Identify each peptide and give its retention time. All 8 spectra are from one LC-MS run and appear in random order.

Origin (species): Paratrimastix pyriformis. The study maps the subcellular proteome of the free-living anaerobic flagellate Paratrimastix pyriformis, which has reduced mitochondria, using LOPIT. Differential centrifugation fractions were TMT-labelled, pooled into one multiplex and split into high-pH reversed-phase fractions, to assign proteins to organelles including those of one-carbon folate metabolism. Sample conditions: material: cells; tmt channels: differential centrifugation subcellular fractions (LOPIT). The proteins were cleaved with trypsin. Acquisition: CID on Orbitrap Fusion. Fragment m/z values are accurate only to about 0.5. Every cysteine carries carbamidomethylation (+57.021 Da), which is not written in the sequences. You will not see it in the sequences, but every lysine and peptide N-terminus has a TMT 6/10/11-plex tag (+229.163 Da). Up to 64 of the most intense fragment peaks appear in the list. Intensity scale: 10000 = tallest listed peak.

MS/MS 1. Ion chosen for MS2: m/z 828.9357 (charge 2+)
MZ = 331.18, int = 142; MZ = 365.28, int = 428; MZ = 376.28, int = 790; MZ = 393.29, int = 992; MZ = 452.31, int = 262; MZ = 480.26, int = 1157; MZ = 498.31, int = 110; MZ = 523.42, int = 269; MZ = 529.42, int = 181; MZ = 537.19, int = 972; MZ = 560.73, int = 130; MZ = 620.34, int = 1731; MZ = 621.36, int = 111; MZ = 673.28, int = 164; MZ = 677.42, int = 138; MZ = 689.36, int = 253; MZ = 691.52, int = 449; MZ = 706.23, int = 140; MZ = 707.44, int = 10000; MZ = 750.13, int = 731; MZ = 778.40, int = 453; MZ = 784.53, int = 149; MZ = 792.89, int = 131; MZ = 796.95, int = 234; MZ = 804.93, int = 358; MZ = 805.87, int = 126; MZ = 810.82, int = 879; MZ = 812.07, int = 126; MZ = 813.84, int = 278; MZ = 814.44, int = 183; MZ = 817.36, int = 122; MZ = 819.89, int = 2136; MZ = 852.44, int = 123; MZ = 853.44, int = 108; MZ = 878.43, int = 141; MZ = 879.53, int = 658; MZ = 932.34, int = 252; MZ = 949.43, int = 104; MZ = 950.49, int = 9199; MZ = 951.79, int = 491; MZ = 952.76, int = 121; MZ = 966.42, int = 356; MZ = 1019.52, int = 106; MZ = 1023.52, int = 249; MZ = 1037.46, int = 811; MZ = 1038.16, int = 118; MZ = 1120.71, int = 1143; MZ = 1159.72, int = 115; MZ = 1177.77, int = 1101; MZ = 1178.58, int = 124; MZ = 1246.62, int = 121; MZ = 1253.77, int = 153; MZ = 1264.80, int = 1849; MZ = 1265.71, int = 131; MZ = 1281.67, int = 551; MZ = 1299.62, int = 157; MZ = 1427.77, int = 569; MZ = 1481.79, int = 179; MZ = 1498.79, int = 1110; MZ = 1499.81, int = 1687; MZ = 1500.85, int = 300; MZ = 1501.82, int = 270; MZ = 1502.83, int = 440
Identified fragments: y1 +K 376.28 | y2 +F 523.42 | y3 +P 620.34 | y4 +S 707.44 | y6 +GD 879.53 | y7 +S 966.42 | y8 +G 1023.52 | y9 +P 1120.71 | y10 +G 1177.77 | y11 +S 1264.80 | b1 +Y 393.29 | b2 +S 480.26 | b3 +G 537.19 | b5 +PG 691.52 | b6 +S 778.40 | b8 +GD 950.49 | b9 +S 1037.46 | b11 +PF 1281.67 | b8-H2O 932.34 | b9-H2O 1019.52 | a1 365.28 | a2 452.31 | prec-H2O 2+ 819.89 | y3 M+1 621.36 | y10 M+1 1178.58 | y11 M+1 1265.71
Top hit: YSGPGSGDSPFK [0.99]
tR = 85.6 min

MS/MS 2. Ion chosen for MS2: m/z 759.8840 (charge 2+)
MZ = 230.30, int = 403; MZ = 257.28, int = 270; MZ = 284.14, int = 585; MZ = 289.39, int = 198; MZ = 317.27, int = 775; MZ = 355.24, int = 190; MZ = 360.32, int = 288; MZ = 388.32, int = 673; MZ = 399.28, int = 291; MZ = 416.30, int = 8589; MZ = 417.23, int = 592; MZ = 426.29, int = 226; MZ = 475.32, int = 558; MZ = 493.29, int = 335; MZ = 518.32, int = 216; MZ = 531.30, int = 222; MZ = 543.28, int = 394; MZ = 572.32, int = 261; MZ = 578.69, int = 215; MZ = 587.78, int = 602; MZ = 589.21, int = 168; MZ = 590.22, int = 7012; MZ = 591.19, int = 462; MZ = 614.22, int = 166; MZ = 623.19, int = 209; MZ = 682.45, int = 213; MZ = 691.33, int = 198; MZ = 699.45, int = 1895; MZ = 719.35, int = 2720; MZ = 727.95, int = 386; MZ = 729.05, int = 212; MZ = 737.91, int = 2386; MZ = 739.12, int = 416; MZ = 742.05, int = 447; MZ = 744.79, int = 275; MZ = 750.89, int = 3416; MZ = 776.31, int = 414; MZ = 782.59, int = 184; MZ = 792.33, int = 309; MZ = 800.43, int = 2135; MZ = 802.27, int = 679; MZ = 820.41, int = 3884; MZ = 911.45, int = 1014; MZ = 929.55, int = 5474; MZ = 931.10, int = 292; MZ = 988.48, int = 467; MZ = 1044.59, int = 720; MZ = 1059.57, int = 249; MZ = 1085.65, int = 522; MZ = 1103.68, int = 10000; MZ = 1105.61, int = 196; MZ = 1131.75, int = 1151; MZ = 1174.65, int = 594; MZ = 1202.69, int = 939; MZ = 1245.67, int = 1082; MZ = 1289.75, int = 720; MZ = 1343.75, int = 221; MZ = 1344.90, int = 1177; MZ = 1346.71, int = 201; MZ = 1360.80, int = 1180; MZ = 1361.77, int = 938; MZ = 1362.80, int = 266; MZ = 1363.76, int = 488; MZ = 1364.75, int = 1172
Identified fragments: y4 416.30 | y5 +D 531.30 | y7 +PA 699.45 | y8 +T 800.43 | y9 +E 929.55 | y10 +D 1044.59 | y11 +S 1131.75 | y12 +A 1202.69 | b1 +S 317.27 | b2 +A 388.32 | b3 +S 475.32 | b4 +D 590.22 | b5 +E 719.35 | b6 +T 820.41 | b8 +PA 988.48 | b9 +D 1103.68 | b10 +A 1174.65 | b11 +A 1245.67 | b12 +V 1344.90 | y2-NH3 257.28 | y4-NH3 399.28 | y7-NH3 682.45 | y9-H2O 911.45 | b4-H2O 572.32 | b9-H2O 1085.65 | a2 360.32 | prec-H2O 2+ 750.89 | y4 M+1 417.23 | b4 M+1 591.19
Top hit: SASDETPADAAVR [0.99]
tR = 53.0 min

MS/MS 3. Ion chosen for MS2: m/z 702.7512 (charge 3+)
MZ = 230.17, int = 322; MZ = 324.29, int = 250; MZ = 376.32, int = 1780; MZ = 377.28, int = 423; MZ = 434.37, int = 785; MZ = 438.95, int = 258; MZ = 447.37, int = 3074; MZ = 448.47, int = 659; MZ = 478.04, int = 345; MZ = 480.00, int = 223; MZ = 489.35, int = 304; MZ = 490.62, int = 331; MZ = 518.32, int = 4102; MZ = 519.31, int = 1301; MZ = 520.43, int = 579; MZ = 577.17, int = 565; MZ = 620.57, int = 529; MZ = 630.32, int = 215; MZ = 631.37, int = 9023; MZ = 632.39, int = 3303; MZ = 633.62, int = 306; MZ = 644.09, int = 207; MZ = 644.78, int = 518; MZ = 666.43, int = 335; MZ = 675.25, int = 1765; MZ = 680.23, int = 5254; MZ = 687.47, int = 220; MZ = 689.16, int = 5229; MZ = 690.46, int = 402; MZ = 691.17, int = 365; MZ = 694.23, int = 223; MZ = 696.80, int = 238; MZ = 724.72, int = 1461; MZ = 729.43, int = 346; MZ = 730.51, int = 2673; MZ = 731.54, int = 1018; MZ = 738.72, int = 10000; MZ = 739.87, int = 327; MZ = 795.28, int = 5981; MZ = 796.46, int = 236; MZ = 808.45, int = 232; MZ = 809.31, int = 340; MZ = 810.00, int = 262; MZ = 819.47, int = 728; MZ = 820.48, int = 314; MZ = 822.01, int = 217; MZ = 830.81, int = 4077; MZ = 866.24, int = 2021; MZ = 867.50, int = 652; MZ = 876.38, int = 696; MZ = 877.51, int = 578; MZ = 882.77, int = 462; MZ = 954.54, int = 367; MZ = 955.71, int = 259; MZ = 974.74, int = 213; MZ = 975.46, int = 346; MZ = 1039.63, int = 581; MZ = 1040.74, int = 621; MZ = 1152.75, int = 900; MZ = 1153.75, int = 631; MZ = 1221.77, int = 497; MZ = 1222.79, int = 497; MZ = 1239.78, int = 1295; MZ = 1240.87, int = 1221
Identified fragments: y1 +K 376.32 | y2 +A 447.37 | y3 +A 518.32 | y4 +L 631.37 | y5 +V 730.51 | y6 +H 867.50 | y7 +S 954.54 | y7 2+ 478.04 | y14 2+ 882.77 | b4 690.46 | b5 +E 819.47 | b6 +G 876.38 | b7 +Y 1039.63 | b8 +L 1152.75 | b9 +S 1239.78 | b9 2+ 620.57 | b10 2+ +H 689.16 | b11 2+ +V 738.72 | b12 2+ +L 795.28 | b13 2+ +A 830.81 | b14 2+ +A 866.24 | y1 M+1 377.28 | y2 M+1 448.47 | y3 M+1 519.31 | y4 M+1 632.39 | y5 M+1 731.54 | b5 M+1 820.48 | y7 M+1 955.71 | b8 M+1 1153.75 | b9 M+1 1240.87
Top hit: IAYLEGYLSHVLAAK [0.99]
tR = 154.2 min

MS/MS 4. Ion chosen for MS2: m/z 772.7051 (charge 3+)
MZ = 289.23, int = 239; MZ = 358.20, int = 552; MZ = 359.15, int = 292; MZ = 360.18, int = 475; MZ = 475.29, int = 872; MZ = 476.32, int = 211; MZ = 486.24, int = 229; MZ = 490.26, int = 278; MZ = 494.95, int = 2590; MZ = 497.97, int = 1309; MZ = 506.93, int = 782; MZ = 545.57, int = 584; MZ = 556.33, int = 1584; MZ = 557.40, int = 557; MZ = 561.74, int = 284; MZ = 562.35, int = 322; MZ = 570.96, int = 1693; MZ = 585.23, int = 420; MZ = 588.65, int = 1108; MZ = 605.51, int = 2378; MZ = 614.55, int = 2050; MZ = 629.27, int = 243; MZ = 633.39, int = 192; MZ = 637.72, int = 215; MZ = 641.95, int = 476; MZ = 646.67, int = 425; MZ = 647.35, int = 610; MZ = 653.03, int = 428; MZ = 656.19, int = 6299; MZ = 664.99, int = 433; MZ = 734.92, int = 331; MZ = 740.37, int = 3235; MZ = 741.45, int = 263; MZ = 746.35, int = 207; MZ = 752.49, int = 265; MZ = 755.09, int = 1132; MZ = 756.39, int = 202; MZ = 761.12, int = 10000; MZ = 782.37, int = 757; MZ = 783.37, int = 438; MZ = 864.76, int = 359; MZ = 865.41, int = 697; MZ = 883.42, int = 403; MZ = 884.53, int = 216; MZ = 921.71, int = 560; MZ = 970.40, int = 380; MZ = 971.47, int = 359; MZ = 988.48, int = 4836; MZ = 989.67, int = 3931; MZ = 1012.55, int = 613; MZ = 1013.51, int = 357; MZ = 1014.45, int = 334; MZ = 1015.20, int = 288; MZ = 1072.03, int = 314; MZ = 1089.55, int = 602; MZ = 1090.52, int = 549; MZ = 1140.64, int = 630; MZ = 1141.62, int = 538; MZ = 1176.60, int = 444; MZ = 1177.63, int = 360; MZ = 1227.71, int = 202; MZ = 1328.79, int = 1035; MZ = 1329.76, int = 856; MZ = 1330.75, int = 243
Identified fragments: y2 +NR 289.23 | y4 +DA 475.29 | y9 988.48 | y9 2+ 494.95 | y10 +T 1089.55 | y11 +S 1176.60 | y11 2+ 588.65 | y12 2+ +Q 653.03 | b1 +Q 358.20 | b3 +PT 556.33 | b6 +PET 883.42 | b7 +E 1012.55 | b8 +Q 1140.64 | b8 2+ 570.96 | b9 +S 1227.71 | b9 2+ 614.55 | b10 +T 1328.79 | b10 2+ 664.99 | b9-H2O 2+ 605.51 | b10-H2O 2+ 656.19 | y4 M+1 476.32 | b3 M+1 557.40 | b6 M+1 884.53 | b7 M+1 1013.51 | b8 M+1 1141.62 | y11 M+1 1177.63 | b10 M+1 1329.76
Top hit: QPTPETEQSTPDGMLDANR [0.99]
tR = 80.8 min

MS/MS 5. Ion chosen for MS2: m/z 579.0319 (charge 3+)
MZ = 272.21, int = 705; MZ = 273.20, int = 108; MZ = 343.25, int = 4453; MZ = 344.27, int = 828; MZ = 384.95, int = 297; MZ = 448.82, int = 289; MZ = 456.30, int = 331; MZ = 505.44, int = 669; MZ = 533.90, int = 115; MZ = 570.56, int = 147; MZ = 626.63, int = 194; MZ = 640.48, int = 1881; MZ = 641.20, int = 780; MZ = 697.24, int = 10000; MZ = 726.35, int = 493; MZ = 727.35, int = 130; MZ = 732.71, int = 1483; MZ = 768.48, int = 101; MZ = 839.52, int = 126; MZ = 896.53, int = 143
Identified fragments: y2 +PR 272.21 | y3 +A 343.25 | y4 +L 456.30 | y7 +GNV 726.35 | y8 +L 839.52 | b6 768.48 | b6 2+ 384.95 | b7 +Q 896.53 | b7 2+ 448.82 | b8 2+ +L 505.44 | b11 2+ +GNV 640.48 | b12 2+ +L 697.24 | b13 2+ +A 732.71 | y7 M+1 727.35
Top hit: VLLAAAQLGNVLAPR [0.99]
tR = 149.0 min

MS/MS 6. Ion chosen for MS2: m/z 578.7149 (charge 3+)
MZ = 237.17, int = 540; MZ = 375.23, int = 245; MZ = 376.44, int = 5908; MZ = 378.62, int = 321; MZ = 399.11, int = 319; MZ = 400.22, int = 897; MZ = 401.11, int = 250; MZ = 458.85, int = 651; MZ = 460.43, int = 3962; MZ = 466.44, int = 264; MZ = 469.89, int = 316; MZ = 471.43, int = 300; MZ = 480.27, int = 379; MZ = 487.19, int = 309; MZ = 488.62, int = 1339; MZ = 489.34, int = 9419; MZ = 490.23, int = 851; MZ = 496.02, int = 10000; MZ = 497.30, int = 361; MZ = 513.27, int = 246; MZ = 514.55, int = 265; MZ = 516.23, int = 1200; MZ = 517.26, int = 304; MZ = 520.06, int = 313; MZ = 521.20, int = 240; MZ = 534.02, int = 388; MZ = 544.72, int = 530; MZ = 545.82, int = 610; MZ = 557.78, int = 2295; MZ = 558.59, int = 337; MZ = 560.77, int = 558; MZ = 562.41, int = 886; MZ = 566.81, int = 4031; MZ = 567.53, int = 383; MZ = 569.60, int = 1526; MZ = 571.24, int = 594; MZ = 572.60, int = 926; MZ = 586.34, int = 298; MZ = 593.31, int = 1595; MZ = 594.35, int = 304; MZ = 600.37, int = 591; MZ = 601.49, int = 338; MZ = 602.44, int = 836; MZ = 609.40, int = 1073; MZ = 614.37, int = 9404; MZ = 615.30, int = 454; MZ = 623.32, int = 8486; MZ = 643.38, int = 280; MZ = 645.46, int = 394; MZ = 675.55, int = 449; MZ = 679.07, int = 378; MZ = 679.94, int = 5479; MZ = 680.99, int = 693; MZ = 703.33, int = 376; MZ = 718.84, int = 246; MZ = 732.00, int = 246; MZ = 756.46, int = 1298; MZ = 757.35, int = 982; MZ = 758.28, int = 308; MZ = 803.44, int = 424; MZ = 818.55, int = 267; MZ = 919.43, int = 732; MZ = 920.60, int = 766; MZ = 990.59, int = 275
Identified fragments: y1 +K 376.44 | y2 +L 489.34 | y3 +L 602.44 | y4 +T 703.33 | y5 +D 818.55 | y6 2+ +L 466.44 | b2 +HL 480.27 | b3 +I 593.31 | b5 +PI 803.44 | b6 2+ +L 458.85 | b7 2+ +D 516.23 | b8 2+ +T 566.81 | b9 2+ +L 623.32 | b10 2+ +L 679.94 | y8-H2O 2+ 562.41 | b8-H2O 2+ 557.78 | b9-H2O 2+ 614.37 | y2 M+1 490.23 | b3 M+1 594.35
Top hit: HLIPILDTLLK [0.99]
tR = 143.4 min

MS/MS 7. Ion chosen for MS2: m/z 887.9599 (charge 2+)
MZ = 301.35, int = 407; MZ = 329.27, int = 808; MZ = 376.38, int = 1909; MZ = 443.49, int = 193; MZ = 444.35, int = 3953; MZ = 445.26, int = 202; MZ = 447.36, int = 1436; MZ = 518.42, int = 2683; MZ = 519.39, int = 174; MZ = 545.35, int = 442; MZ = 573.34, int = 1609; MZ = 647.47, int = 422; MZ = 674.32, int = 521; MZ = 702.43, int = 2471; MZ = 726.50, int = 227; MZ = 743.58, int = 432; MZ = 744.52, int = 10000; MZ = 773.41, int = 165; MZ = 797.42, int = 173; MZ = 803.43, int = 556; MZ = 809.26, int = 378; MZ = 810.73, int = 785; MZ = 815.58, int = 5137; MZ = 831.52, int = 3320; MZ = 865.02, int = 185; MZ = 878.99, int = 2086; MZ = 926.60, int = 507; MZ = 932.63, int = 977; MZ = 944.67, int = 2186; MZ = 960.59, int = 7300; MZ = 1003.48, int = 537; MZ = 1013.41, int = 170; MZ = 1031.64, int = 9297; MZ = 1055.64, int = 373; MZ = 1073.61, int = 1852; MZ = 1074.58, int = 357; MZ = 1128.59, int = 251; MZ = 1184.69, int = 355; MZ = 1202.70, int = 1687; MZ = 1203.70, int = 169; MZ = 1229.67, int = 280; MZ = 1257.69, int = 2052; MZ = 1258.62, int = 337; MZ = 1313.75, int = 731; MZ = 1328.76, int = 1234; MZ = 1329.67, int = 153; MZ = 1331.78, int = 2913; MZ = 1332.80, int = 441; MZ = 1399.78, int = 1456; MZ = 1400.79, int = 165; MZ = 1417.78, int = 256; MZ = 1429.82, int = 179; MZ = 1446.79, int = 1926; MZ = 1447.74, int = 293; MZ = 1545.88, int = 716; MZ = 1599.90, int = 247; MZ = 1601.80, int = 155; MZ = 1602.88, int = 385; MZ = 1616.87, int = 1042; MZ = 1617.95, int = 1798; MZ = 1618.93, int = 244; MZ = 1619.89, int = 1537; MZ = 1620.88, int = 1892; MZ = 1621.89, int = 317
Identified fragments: y1 +K 376.38 | y2 +A 447.36 | y3 +A 518.42 | y4 +E 647.47 | y5 +P 744.52 | y6 +A 815.58 | y7 +E 944.67 | y8 +E 1073.61 | y9 +E 1202.70 | y10 +E 1331.78 | y11 +D 1446.79 | b1 +V 329.27 | b2 +D 444.35 | b3 +E 573.34 | b4 +E 702.43 | b5 +E 831.52 | b6 +E 960.59 | b7 +A 1031.64 | b8 +P 1128.59 | b9 +E 1257.69 | b10 +A 1328.76 | b11 +A 1399.78 | y5-H2O 726.50 | y7-H2O 926.60 | y8-H2O 1055.64 | y9-H2O 1184.69 | y10-H2O 1313.75 | a1 301.35 | a3 545.35 | a4 674.32 | a5 803.43 | a6 932.63 | a7 1003.48 | a9 1229.67 | prec-H2O 2+ 878.99 | b2 M+1 445.26 | y3 M+1 519.39 | y8 M+1 1074.58 | y9 M+1 1203.70 | b9 M+1 1258.62 | b10 M+1 1329.67 | y10 M+1 1332.80 | b11 M+1 1400.79 | y11 M+1 1447.74
Top hit: VDEEEEAPEAAK [0.99]
tR = 69.5 min

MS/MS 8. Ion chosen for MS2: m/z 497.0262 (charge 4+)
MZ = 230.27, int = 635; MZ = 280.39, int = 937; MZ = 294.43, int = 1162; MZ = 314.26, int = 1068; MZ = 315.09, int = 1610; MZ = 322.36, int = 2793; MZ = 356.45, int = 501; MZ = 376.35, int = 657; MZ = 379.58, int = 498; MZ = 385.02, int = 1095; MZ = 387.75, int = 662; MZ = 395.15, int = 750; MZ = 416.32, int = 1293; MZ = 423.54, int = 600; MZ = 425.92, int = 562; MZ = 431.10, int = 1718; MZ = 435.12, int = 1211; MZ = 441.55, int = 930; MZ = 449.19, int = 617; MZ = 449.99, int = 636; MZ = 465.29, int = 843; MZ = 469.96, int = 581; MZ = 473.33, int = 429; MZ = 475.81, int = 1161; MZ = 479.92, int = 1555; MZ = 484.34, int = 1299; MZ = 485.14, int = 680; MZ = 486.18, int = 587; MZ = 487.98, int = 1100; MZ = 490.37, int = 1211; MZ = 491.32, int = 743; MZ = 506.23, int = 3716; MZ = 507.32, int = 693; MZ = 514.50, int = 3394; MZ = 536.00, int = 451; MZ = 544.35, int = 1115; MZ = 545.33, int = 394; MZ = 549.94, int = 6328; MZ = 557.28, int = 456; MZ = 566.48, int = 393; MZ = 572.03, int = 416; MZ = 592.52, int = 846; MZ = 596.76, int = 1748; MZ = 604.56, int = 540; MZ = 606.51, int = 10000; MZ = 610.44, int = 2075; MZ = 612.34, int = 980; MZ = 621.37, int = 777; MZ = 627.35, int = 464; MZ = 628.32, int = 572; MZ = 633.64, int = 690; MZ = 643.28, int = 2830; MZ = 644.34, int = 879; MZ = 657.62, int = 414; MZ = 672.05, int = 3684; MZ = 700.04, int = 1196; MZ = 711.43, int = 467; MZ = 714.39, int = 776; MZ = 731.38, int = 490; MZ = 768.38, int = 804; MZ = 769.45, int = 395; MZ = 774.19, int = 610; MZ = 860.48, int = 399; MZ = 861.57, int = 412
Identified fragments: y3 +CNR 449.19 | y4 +G 506.23 | y5 +H 643.28 | y5 2+ 322.36 | y6 +M 774.19 | y6 2+ 387.75 | y8 2+ +AL 479.92 | y9 2+ +E 544.35 | y12 2+ +PTI 700.04 | b1 2+ +K 294.43 | b5 2+ 514.50 | b6 2+ +A 549.94 | b7 2+ +L 606.51 | b8 2+ +M 672.05 | y3-H2O 431.10 | y4 M+1 507.32 | y5 M+1 644.34
Top hit: KPTIEALMHGCNR [0.99]
tR = 78.6 min